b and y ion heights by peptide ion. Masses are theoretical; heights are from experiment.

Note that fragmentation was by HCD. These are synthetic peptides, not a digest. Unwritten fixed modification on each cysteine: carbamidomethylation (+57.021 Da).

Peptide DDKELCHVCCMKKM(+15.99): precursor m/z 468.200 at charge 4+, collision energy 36
166.053 100 y(1)
231.061 39 b(2)
277.145 7 y(4)++
294.148 61 y(2)
357.161 10 y(5)++
359.156 21 b(3)
370.496 40 y(8)+++
422.243 53 y(3)
423.839 27 y(9)+++
437.176 84 y(6)++
449.690 26 b(7)++
461.534 29 y(10)+++
486.710 89 y(7)++
488.199 61 b(4)
499.224 61 b(8)++
504.548 24 y(11)+++
547.246 70 y(12)+++
555.240 96 y(8)++
568.916 16 b(13)+++
579.239 11 b(9)++
601.283 31 b(5)
635.255 44 y(9)++
659.255 4 b(10)++
691.797 21 y(10)++
713.314 23 y(5)
756.318 24 y(11)++
761.313 14 b(6)
873.345 21 y(6)
898.372 6 b(7)
972.413 9 y(7)

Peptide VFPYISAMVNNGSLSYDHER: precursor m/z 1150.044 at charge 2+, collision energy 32
175.119 24 y(1)
247.144 27 b(2)
304.162 11 y(2)
344.197 20 b(3)
441.220 80 y(3)
507.260 18 b(4)
556.247 15 y(4)
707.376 8 b(6)
719.311 12 y(5)
806.343 29 y(6)
919.427 16 y(7)
1006.459 16 y(8)
1026.976 60 y(18)++
1063.480 40 y(9)
1177.523 24 y(10)
1291.566 100 y(11)
1390.635 48 y(12)
1521.675 50 y(13)
1592.712 44 y(14)
1679.744 95 y(15)
1792.828 16 y(16)

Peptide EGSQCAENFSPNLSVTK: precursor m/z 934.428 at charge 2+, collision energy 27
147.113 10 y(1)
187.071 2 b(2)
248.160 31 y(2)
274.103 3 b(3)
347.229 14 y(3)
402.162 10 b(4)
434.261 45 y(4)
547.345 11 y(5)
562.193 9 b(5)
633.230 9 b(6)
661.388 6 y(6)
733.851 4 y(13)++
758.441 99 y(7)
762.272 11 b(7)
797.880 6 y(14)++
845.473 100 y(8)
876.315 6 b(8)
992.541 47 y(9)
1023.384 10 b(9)
1106.584 62 y(10)
1110.416 10 b(10)
1235.627 51 y(11)
1306.664 50 y(12)
1321.511 2 b(12)
1434.595 5 b(13)
1466.694 35 y(13)
1521.627 2 b(14)
1620.696 2 b(15)

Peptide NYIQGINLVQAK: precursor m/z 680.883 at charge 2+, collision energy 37
147.113 14 y(1)
218.150 27 y(2)
278.114 100 b(2)
346.208 48 y(3)
391.198 63 b(3)
445.277 48 y(4)
558.361 19 y(5)
672.404 33 y(6)
785.488 9 y(7)
842.509 62 y(8)
970.568 22 y(9)
1083.652 20 y(10)